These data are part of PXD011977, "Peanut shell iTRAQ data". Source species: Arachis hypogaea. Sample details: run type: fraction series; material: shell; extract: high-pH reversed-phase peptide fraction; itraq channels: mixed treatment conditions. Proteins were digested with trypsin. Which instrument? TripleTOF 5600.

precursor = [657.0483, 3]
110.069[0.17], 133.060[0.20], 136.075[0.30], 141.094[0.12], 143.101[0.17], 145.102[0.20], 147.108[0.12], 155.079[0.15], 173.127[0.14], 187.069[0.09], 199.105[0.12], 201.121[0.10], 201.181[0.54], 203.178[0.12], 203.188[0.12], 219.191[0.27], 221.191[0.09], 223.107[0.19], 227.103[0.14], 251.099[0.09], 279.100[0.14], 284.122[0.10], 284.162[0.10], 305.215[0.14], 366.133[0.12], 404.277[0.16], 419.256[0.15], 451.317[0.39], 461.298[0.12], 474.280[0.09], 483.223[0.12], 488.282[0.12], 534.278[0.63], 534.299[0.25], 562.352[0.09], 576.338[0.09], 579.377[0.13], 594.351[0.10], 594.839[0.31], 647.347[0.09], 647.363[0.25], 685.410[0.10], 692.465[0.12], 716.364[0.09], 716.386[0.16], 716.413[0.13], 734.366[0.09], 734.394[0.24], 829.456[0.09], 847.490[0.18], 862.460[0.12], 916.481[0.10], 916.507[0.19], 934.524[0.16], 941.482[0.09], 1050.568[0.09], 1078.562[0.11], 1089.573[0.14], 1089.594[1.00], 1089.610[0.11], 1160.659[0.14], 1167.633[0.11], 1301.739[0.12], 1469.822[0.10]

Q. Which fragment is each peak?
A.
- intact tag, 305.215
- b1, 419.256
- y1, 451.317
- b2, 534.278
- y2-NH3, 562.352
- y2, 579.377
- b3, 647.363
- y3, 692.465
- b4-H2O, 716.386
- b4, 734.394
- b5-H2O, 829.456
- b5, 847.490
- b6-H2O, 916.507
- b6, 934.524

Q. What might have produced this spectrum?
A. [iTRAQ8plex]-NDISLSITELQK[iTRAQ8plex]
Confidence: confident

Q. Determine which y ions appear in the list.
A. y1, y2 and y3.

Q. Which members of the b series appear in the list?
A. b1, b2, b3, b4, b5 and b6.

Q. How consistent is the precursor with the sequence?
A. We calculate m/z 657.0524, so the error is -6.2 ppm.